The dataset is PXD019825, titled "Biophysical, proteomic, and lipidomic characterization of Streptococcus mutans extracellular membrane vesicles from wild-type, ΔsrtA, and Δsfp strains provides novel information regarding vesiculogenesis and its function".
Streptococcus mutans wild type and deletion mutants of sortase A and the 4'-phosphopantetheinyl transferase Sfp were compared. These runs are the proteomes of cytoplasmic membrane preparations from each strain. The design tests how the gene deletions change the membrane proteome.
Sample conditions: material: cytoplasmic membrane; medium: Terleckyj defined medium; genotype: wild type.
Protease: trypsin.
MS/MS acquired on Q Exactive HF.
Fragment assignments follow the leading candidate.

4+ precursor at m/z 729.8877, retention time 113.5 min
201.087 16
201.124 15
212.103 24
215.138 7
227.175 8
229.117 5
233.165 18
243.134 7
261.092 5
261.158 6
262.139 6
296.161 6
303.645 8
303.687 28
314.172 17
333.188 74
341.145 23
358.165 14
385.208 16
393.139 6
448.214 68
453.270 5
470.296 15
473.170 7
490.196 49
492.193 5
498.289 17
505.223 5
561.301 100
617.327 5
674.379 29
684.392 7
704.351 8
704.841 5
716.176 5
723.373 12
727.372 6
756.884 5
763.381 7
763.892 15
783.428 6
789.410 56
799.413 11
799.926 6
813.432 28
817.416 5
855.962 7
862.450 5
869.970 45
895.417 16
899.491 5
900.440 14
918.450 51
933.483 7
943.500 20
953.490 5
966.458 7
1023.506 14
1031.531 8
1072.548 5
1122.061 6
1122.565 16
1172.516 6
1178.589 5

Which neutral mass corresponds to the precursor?
Taking the proton mass 1.00728 off the m/z and then multiplying by 4 gives 2915.522 Da.

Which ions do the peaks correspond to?
internal DI-CO = 201.124; internal IE-CO = 215.138; b2 = 227.175; internal DI = 229.117; internal IF-CO = 233.165; internal IE = 243.134; internal IF = 261.158; y3 = 333.188; y4 = 448.214; b4-NH3 = 453.270; b4 = 470.296; y5 = 561.301; y6 = 674.379; b6 = 684.392; b13 2+ = 763.892; y7 = 789.410; b14 2+ = 813.432; b15 2+ = 869.970; b8 = 899.491; y8-H2O = 900.440; y8 = 918.450; b16 2+ = 943.500; y9 = 1031.531

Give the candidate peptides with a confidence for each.
#1 ILKDVDTNIENRDVIFIEDIIDTGR (confident, 99%)
Another precursor seems to contribute: EALALLGVEAPNEM/2 at m/z 728.87, with b2 = 201.087; b3 = 314.172; b4 = 385.208; y4 = 490.196; b5 = 498.289